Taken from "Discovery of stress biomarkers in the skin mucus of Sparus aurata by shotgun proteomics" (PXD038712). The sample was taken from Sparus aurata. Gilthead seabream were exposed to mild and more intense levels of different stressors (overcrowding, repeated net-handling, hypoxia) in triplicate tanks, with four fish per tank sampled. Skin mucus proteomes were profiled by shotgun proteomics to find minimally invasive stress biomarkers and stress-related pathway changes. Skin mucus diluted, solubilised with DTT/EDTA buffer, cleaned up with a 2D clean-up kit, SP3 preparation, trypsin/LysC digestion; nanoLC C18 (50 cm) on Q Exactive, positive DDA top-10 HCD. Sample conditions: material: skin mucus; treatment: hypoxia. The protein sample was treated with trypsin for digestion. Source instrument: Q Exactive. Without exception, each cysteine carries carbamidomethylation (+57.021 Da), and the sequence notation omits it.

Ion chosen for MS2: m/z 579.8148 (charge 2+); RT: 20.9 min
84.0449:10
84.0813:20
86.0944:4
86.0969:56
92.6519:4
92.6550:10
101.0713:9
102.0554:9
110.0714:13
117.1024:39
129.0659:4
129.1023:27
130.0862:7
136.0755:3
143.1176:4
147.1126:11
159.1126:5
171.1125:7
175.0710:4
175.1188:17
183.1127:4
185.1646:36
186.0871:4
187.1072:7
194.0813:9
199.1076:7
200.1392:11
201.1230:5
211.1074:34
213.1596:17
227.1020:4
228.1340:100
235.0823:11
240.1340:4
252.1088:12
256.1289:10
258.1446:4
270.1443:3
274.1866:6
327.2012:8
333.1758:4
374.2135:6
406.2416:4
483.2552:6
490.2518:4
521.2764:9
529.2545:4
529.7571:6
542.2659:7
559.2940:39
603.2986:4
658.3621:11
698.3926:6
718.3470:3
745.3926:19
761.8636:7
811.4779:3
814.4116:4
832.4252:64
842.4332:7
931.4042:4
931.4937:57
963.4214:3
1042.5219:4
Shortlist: {"VQVSSVGQAQR": "high"}
Modifications: none
Formula: C47H83N17O17
Monoisotopic mass: 1157.6153 Da
Cleavages seen: 7 of 10
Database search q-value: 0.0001
Protein: Ribonuclease H2, subunit C (rnaseh2c, A0A671X010)
Protein's organism: Sparus aurata
Residues whose order the peaks leave open: V1-Q2, G7-Q8, A9-Q10
Explained peaks:
84.0449	imm Q-NH3
101.0713	imm Q
159.1126	internal VS-CO
175.0710	internal SS
175.1188	y1
186.0871	internal GQ
187.1072	internal VS
200.1392	a2
211.1074	b2-NH3
228.1340	b2
327.2012	b3
374.2135	y3
483.2552	b5-H2O
521.2764	y10-H2O 2+
542.2659	y5-NH3
559.2940	y5
658.3621	y6
745.3926	y7
814.4116	y8-H2O
832.4252	y8
931.4937	y9
1042.5219	y10-NH3